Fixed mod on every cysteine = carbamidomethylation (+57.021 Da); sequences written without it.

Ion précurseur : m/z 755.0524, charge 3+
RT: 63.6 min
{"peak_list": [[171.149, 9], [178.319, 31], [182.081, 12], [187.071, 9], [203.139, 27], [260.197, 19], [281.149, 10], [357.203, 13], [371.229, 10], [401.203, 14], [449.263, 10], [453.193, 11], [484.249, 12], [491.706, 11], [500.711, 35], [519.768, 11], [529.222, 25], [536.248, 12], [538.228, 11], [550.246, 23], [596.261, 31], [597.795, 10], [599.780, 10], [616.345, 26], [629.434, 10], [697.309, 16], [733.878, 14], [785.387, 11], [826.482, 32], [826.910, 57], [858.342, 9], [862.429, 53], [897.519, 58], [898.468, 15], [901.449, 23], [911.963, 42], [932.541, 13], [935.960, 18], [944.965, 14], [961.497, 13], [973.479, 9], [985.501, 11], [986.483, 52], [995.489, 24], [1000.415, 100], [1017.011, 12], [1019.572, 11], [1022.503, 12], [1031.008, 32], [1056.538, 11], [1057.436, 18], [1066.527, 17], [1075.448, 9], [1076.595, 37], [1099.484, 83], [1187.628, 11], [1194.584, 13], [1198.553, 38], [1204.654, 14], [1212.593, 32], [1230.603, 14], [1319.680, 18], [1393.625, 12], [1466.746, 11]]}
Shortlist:
#1 KGPSVFPLAPCSRSTSESTAAL (confidence 0.90)
Formula: C97H159N27O33S
Calculated mass: 2262.1314 Da
Error: +1.7 ppm
Intensity explained: 28%
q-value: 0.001
Peptide ends: one end was not made by the enzyme
Explained peaks: 203.139 = y_2 | 1022.503 = y_10 | 616.345 = b_6 | 357.203 = b_7++ | 826.482 = b_8 | 897.519 = b_9 | 449.263 = b_9++ | 901.449 = b_17++ | 944.965 = b_18++ | 995.489 = b_19++ | 1031.008 = b_20++ | 1066.527 = b_21++ | 1466.746 = b_14-H2O | 733.878 = b_14-H2O++ | 935.960 = b_18-H2O++ | 986.483 = b_19-H2O++

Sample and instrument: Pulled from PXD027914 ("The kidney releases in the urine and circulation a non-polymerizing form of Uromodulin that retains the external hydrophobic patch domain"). The sample derives from Homo sapiens. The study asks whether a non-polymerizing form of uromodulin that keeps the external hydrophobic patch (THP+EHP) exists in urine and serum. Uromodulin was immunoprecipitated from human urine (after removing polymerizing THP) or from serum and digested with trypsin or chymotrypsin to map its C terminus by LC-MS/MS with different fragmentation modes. The sample: method: Orbitrap Fusion Lumos, chymotrypsin digest, EThcD. Proteolytic enzyme: chymotrypsin. Fragmentation mode: HCD.